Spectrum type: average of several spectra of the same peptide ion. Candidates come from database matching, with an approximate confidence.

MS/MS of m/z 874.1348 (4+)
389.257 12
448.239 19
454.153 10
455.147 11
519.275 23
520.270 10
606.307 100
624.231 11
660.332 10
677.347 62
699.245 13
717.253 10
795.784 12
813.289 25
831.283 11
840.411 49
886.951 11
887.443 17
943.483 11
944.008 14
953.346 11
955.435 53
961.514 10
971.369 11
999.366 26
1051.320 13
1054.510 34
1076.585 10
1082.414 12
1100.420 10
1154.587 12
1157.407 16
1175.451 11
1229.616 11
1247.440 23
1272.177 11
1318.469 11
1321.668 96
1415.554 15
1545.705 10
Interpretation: EDGDYHNWTGC[Carbamidomethyl]GN[Deamidated]TLNLSHPAVVDYASAC[Carbamidomethyl]LR (prob. 45%); EDGDYHNWTGC[Carbamidomethyl]GNTLN[Deamidated]LSHPAVVDYASAC[Carbamidomethyl]LR (prob. 45%)
Too few site-determining ions to place the modification firmly.
Protein: Glycogen debranching enzyme (glgX, P15067)
What each peak is (top candidate):
389.257 12 ?
448.239 19 y3+
454.153 10 ?
455.147 11 ?
519.275 23 y4+
520.270 10 y4+ M+1
606.307 100 y5+
624.231 11 ?
660.332 10 ?
677.347 62 y6+
699.245 13 b6-H2O+
717.253 10 b6+
795.784 12 b14-H2O++
813.289 25 b7-H2O+
831.283 11 ?
840.411 49 y7+
886.951 11 y16++
887.443 17 y16++ M+1
943.483 11 y17++
944.008 14 ?
953.346 11 ?
955.435 53 y8+
961.514 10 ?
971.369 11 ?
999.366 26 b8-H2O+
1051.320 13 ?
1054.510 34 y9+
1076.585 10 ?
1082.414 12 ?
1100.420 10 b9-H2O+
1154.587 12 ?
1157.407 16 ?
1175.451 11 b10+
1229.616 11 ?
1247.440 23 ?
1272.177 11 ?
1318.469 11 b11-NH3+
1321.668 96 y12+
1415.554 15 ?
1545.705 10 ?

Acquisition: Organism of origin: Escherichia coli. Which fragmentation method? HCD.